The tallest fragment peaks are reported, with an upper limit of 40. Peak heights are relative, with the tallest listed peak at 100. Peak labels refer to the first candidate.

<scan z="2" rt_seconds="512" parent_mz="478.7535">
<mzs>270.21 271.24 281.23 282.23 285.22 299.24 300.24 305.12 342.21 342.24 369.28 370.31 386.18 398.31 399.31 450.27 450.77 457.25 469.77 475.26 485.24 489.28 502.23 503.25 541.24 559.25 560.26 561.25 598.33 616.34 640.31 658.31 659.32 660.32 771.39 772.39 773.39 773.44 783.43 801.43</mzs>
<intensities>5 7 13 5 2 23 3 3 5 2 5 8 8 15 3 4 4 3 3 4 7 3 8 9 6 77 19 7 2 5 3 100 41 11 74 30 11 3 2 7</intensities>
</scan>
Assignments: 271.24 is a3, 281.23 is b3-H2O, 299.24 is b3, 342.21 is y3, 370.31 is a4, 386.18 is y7^2+, 398.31 is b4, 399.31 is b4 isotope, 450.27 is y8^2+, 469.77 is precursor-H2O^2+, 502.23 is y4, 541.24 is y5-H2O, 559.25 is y5, 560.26 is y5 isotope, 598.33 is b6-NH3, 640.31 is y6-H2O, 658.31 is y6, 659.32 is y6 isotope, 771.39 is y7, 772.39 is y7 isotope, 783.43 is b8-H2O, 801.43 is b8
Proposed sequence: GKIVGC(cam)SVH
Reliability: 0.99
Elemental formula: C40H69N13O12S
Calculated monoisotopic mass: 955.4909 Da
Matched intensity: 83%
Cleavages seen: 7 of 8
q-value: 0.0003
Neutral mass: 955.492 Da
Order not fixed by the main ion series: S7-V8

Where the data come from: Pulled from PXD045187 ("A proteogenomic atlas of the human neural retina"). Material from Homo sapiens was analysed. Peptides were produced with chymotrypsin as the protease. Mass spectrometer used: timsTOF Pro 2. Low-resolution MS/MS; allow 0.5 m/z on fragment masses.